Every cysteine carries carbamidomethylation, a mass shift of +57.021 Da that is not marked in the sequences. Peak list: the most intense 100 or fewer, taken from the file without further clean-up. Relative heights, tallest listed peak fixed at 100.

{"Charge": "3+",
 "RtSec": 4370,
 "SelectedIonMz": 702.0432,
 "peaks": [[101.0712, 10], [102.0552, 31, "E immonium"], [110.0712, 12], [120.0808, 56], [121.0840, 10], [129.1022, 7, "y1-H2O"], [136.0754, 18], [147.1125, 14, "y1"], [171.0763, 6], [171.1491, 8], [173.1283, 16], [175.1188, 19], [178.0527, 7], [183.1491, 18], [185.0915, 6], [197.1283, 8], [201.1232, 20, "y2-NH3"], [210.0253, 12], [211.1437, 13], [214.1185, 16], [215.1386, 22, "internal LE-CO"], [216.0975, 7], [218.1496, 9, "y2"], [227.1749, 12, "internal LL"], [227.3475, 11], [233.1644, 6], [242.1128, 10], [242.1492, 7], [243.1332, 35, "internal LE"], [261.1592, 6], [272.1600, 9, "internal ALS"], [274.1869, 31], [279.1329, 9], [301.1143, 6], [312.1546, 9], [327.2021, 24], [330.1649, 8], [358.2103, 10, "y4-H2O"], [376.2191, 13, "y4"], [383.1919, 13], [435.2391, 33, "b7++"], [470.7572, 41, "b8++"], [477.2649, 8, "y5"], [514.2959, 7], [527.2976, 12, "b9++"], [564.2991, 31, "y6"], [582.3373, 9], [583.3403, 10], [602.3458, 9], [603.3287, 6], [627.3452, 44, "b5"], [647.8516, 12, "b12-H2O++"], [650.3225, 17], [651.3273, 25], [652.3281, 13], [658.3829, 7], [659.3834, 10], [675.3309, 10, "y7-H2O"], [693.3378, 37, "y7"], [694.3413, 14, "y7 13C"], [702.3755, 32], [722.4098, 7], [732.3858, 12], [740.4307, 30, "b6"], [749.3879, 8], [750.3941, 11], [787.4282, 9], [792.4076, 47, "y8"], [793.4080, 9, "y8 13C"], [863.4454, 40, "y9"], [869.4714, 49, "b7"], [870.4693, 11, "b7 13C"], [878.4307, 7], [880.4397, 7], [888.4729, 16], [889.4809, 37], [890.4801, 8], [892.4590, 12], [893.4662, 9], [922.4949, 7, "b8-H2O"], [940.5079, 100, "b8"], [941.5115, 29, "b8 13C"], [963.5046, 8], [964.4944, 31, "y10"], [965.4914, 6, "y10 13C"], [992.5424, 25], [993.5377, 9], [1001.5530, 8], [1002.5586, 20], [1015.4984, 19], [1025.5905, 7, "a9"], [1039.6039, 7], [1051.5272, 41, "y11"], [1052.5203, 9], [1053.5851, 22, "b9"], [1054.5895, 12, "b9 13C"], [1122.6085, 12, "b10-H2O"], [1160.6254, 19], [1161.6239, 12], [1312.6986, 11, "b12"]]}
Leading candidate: RDLLELEALSTAVESTGTAK, confident
Elemental formula: C89H154N24O34
Monoisotopic mass: 2103.1059 Da
Error: +0.9 ppm
Intensity explained: 52%
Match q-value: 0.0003
Stretches of unproven order: R1-E5, G17-T18

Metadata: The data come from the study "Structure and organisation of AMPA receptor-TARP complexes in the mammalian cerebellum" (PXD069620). Sample organism: Sus scrofa domesticus. The sample: material: cerebellar synaptosome AMPA receptor complexes; treatment: GluA4 nanobody (Nb74) pull-down. Digestion protease: trypsin. Acquisition details: instrument Q Exactive Plus, fragmentation HCD.